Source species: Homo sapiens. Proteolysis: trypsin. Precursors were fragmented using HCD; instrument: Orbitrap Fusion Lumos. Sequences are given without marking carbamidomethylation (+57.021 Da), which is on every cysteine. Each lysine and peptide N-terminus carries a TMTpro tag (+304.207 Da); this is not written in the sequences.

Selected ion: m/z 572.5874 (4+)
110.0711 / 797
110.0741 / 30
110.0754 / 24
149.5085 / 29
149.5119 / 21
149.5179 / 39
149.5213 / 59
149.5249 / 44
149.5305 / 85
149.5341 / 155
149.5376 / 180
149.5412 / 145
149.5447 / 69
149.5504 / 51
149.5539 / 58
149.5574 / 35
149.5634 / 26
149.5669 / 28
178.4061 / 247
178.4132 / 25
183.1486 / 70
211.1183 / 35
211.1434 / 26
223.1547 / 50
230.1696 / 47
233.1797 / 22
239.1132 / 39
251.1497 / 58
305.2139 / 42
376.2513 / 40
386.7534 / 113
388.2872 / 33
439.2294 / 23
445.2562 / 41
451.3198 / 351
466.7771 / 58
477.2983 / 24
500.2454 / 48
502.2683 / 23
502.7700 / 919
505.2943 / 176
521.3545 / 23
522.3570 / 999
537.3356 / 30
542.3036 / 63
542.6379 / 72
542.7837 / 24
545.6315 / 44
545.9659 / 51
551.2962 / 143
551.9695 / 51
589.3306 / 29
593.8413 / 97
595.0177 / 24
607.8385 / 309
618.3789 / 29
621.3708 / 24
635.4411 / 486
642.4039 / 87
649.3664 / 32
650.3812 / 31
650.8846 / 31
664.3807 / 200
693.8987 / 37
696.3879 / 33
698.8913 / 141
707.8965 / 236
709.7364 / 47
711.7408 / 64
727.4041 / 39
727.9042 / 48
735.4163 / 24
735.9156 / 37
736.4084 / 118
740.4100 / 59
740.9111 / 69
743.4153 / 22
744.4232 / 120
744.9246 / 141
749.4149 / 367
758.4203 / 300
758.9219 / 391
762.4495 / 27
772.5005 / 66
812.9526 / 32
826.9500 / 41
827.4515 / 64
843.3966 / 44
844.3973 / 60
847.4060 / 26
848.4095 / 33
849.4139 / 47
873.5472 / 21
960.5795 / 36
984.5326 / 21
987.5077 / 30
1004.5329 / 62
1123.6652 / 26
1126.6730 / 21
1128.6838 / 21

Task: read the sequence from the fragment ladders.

The precursor has m/z 572.5874 and charge 4+, which gives a neutral mass of 2286.320 Da.

y-ion ladder, read starting at the C-terminus, from H2O plus a proton (19.018):
y1 451.3198: +432.3020 = K(+304.21)
y2 522.3570: +71.0372 = A
y3 635.4411: +113.0841 = L/I
y4 772.5005: +137.0594 = H
y5 873.5472: +101.0467 = T
y6 960.5795: +87.0323 = S
Remaining mass between the last y ion and MH+: 1326.75 = an open gap

b ions in order from the N-terminus, measured from a proton (1.007):
b1 376.2513: +375.2440 = A with the terminal +304.21
b2 505.2943: +129.0430 = E
b3 618.3789: +113.0846 = L/I
b? 1004.5329: +386.1540 = an open gap

Across the two ladders, b 1004.5329 to the complement of y 960.5795: 323.22 = an open gap

Combined: AEL<gap 386.1540><gap 323.22>STHLAK. These steps give only the mass of each gap. Read L as L or I.

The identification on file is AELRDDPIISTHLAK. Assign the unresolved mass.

The gap of 386.1540 is RDD, calculated 386.155.
The gap of 323.22 is PII, calculated 323.221.
Whole peptide: calculated 2286.319 Da, measured 2286.320.

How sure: almost certain, 99%
Assigned peaks:
110.0711,immonium H
183.1486,int(PI-CO)
211.1183,int(TH-CO)
211.1434,int(PI)
223.1547,int(HL-CO)
239.1132,int(TH)
251.1497,int(HL)
305.2139,intact tag
376.2513,b1
386.7534,y4 2+
439.2294,int(ISTH)
445.2562,b5 2+
451.3198,y1
477.2983,a2
500.2454,int(LRDD)
502.7700,b6 2+
505.2943,b2
522.3570,y2
537.3356,y7 2+
542.7837,b7-NH3 2+
551.2962,b7 2+
589.3306,b13 3+
595.0177,y13 3+
607.8385,b8 2+
618.3789,b3
635.4411,y3
642.4039,y9 2+
649.3664,int(PIISTH)
664.3807,b9 2+
698.8913,b10-H2O 2+
707.8965,b10 2+
749.4149,b11-H2O 2+
758.4203,b11 2+
758.9219,b11 2+ iso1
772.5005,y4
826.9500,b12 2+
827.4515,b12 2+ iso1
873.5472,y5
960.5795,y6
987.5077,b6-NH3
1004.5329,b6